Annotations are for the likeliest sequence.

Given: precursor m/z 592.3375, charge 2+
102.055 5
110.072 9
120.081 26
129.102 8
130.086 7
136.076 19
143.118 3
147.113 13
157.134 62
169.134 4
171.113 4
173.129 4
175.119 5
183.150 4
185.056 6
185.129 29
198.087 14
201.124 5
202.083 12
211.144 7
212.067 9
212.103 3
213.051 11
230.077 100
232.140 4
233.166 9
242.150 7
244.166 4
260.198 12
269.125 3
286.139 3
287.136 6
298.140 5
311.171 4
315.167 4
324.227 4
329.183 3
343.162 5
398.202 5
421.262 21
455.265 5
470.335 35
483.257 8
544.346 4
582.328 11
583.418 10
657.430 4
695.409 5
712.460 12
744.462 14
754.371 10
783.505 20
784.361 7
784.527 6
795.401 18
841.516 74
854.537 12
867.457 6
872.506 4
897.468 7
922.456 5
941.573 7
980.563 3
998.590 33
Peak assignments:
ion	m/z
y1-H2O	129.102
y1-NH3	130.086
y1	147.113
a2	202.083
b2-H2O	212.067
b2-NH3	213.051
b2	230.077
y2	260.198
a3	315.167
b3	343.162
y8^2+	421.262
int. PSLNA	483.257
y5	544.346
int. PSLNAV	582.328
y6	657.430
y7	744.462
b7	754.371
y8	841.516
Peptide: DNLPSLNAVLK
Posterior probability: 99%
Elemental formula: C52H90N14O17 | Precursor error: -0.3 ppm | Share of listed intensity explained: 41% | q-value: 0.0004 | Organism: Gallus gallus | Neutral mass: 1182.660 Da

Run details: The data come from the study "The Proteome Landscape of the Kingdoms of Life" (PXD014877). Conditions of this sample: organism: Gallus gallus; fraction: high-pH fraction 7. The digestion used trypsin. The mass spectrometer used was Q Exactive, with HCD as the fragmentation method.